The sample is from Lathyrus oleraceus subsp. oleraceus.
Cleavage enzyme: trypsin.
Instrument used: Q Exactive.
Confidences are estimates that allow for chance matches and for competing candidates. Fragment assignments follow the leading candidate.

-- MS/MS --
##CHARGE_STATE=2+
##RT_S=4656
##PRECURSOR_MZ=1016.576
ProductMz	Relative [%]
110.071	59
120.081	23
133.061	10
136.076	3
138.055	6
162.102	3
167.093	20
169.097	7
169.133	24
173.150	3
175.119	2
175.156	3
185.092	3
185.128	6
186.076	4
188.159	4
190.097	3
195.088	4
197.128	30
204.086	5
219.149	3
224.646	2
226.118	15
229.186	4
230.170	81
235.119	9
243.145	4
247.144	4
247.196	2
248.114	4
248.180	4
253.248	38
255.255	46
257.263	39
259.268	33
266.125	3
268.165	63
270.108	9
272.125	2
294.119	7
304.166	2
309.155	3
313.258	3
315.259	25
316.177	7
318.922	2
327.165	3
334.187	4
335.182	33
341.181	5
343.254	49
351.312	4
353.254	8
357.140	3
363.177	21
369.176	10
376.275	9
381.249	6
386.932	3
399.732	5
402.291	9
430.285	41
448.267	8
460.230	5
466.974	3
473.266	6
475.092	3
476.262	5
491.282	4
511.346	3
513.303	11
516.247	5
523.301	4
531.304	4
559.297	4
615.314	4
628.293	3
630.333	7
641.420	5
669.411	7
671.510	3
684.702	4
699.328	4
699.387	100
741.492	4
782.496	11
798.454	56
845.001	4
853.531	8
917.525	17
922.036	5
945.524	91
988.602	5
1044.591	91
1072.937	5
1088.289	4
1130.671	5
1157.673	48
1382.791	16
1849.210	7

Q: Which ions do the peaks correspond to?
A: 133.061 (y1 +N), 513.303 (y5), 343.254 (b1 +[+229.1629]-L), 430.285 (b2 +S), 699.387 (b5 +PGD), 798.454 (b6 +V), 945.524 (b7 +F), 1044.591 (b8 +V), 1157.673 (b9 +I), 1382.791 (b12 +PAG), 315.259 (a1), 402.291 (a2), 917.525 (a7), 167.093 (internal GH-CO), 169.097 (internal PA), 169.133 (internal PV-CO), 185.092 (internal SP), 185.128 (internal AI), 195.088 (internal GH), 197.128 (internal PV), 219.149 (internal VF-CO), 226.118 (internal PAG), 235.119 (internal HP), 247.144 (internal VF), 266.125 (internal AGH), 268.165 (internal PVA), 270.108 (internal PGD), 272.125 (internal GDV), 334.187 (internal HPV), 357.140 (internal SPGD), 363.177 (internal PAGH), 369.176 (internal PGDV), 381.249 (internal VIPA), 460.230 (internal PAGHP), 516.247 (internal PGDVF), 559.297 (internal PAGHPV), 615.314 (internal PGDVFV), 110.071 (immonium H), 120.081 (immonium F), 230.170 (intact tag)

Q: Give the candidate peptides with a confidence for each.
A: [+229.1629]-LSPGDVFVIPAGHPVAIN
How sure: confident

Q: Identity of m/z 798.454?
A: mz=798.454; ion=b6; description=the first 6 residues (LSPGDV), charge 1+

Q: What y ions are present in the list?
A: y1 and y5.